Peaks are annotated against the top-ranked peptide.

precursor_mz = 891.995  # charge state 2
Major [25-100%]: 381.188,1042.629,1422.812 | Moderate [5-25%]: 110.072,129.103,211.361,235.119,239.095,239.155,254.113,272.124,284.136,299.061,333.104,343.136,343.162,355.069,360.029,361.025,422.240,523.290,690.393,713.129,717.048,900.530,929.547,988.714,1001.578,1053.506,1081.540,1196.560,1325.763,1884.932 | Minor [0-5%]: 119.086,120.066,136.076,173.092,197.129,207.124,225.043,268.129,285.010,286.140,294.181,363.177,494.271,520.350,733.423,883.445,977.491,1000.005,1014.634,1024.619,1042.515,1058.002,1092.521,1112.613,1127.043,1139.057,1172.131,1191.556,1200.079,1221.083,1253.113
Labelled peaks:
284.136 y2 +HQ
381.188 y3 +P
494.271 y4 +I
690.393 y6 +PV
900.530 y8 +PL
1001.578 y9 +T
1325.763 y12 +PVQ
1422.812 y13 +P
883.445 b9
363.177 y3-H2O
1112.613 y10-NH3
272.124 b3-H2O
343.162 b4-H2O
173.092 internal TA
197.129 internal PV
207.124 internal PH-CO
235.119 internal PH
294.181 internal PPV
422.240 internal PPVQ
520.350 internal PLPVI
523.290 internal PPVQT
110.072 H immonium
Best hit: STTAPPVQTPLPVIPHQ
ID confidence: 99%
Lower-ranked matches: none
Molecular formula: C81H131N21O24
Calculated monoisotopic mass: 1781.9676 Da
Backbone bonds with an ion: 8 of 16
Measured neutral mass: 1781.975 Da
Order taken from the database: S1-A4, P6-Q8, P10-L11, P12-V13, H16-Q17

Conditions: Taxon: Homo sapiens. Sample details: material: wound fluid; method: Q Exactive HF-X, label free, data-dependent acquisition. No digest: the peptides were measured without adding a protease.